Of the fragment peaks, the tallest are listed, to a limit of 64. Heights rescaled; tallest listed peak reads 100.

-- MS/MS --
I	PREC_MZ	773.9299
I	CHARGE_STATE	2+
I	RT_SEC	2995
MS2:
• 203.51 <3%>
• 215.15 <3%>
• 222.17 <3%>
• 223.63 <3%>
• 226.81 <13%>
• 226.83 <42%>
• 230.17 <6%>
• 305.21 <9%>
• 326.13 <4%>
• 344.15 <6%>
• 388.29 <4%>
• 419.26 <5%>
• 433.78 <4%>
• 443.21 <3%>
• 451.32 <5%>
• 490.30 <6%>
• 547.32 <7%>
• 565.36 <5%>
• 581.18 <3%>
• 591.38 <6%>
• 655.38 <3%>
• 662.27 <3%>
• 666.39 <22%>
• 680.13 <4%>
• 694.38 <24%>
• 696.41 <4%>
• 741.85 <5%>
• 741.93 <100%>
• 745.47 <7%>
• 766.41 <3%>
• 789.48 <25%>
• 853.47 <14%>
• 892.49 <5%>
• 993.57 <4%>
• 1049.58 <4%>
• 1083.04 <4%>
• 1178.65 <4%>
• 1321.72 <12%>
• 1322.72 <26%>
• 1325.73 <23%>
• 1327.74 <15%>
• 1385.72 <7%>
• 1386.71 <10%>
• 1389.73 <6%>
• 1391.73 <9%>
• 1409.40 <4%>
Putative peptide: [TMTpro]-GGAGFPTGM[Oxidation]K[TMTpro] (confidence 90%)
Error: -1.2 ppm
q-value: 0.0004
Protein's organism: Bdellovibrio bacteriovorus
Neutral mass: 1545.845 Da
Residues the ladder does not order: G1-G2, P6-T7, G8-M9
Fragment ions: {"whole tag": 305.21, "b2": 419.26, "y1": 451.32, "b3": 490.30, "b4": 547.32, "y3-64": 591.38, "y3": 655.38, "a5": 666.39, "b5": 694.38, "p-64^2": 741.93, "y5-64": 789.48, "y5": 853.47, "b7": 892.49, "y7-64": 993.57}

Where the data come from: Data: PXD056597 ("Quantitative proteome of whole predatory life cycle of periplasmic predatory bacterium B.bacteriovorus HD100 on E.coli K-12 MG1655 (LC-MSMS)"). Taxon: Bdellovibrio bacteriovorus HD100. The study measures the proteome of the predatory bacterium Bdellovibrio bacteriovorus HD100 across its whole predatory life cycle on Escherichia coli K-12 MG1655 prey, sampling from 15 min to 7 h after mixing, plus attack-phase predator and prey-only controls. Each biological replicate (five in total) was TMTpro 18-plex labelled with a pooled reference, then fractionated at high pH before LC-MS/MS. Sample details: strain: HD100 and K-12 MG1655; material: cell pellet; genotype: wild type; medium: Ca/HEPES buffer. Proteins were cut into peptides with trypsin. The peptides were measured on Orbitrap Fusion Lumos.